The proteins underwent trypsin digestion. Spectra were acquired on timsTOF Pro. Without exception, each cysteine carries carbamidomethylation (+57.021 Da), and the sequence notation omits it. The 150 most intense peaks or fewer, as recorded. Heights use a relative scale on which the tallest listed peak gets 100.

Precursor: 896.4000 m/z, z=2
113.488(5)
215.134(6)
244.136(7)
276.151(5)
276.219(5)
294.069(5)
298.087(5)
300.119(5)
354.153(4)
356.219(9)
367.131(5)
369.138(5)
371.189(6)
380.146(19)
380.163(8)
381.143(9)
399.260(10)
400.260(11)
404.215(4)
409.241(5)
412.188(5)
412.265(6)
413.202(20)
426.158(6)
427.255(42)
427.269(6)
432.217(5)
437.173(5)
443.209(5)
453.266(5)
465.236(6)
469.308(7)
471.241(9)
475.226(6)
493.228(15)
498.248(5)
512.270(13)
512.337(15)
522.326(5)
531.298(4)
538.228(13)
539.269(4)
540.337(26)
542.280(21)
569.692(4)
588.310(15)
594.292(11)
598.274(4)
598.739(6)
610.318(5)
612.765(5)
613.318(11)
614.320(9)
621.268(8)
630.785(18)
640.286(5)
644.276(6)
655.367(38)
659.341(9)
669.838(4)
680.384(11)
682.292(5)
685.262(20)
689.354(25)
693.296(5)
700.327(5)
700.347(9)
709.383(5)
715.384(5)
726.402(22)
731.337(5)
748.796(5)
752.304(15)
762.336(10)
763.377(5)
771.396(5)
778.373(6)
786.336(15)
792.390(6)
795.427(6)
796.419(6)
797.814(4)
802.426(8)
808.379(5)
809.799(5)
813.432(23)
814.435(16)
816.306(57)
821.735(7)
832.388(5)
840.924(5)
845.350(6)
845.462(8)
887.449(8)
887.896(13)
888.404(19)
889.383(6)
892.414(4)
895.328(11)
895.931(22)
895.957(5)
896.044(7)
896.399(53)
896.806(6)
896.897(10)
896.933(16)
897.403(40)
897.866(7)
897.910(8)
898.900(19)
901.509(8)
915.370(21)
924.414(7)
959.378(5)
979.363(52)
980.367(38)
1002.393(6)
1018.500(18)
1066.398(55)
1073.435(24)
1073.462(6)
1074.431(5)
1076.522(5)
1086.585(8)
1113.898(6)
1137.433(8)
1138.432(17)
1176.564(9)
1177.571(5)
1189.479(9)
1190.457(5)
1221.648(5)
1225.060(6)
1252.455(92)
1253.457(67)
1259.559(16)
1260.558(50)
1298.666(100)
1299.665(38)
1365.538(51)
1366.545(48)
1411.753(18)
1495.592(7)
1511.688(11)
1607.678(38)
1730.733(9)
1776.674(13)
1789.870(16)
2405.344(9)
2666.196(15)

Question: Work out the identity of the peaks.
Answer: 356.219 [internal-LLE], 399.260 [a4], 409.241 [b4-H2O], 427.255 [b4], 471.241 [internal-LELD], 522.326 [b5-H2O], 538.228 [y4], 540.337 [b5], 621.268 [y5-CH4SO], 655.367 [b6], 685.262 [y5], 726.402 [b7], 752.304 [y6-CH4SO], 795.427 [b8-H2O], 813.432 [b8], 814.435 [b8 13C], 816.306 [y6], 896.399 [p 2+], 896.897 [p 2+ 13C], 915.370 [y7-CH4SO], 979.363 [y7], 980.367 [y7 13C], 1002.393 [y8-CH4SO], 1066.398 [y8], 1073.435 [y9-CH4SO], 1074.431 [y9-CH4SO 13C], 1137.433 [y9], 1252.455 [y10], 1253.457 [y10 13C], 1365.538 [y11], 1366.545 [y11 13C], 1607.678 [y13]

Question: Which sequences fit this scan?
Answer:
  ALLELDASYMM(+15.99)EM(+15.99)SR, firm, 98%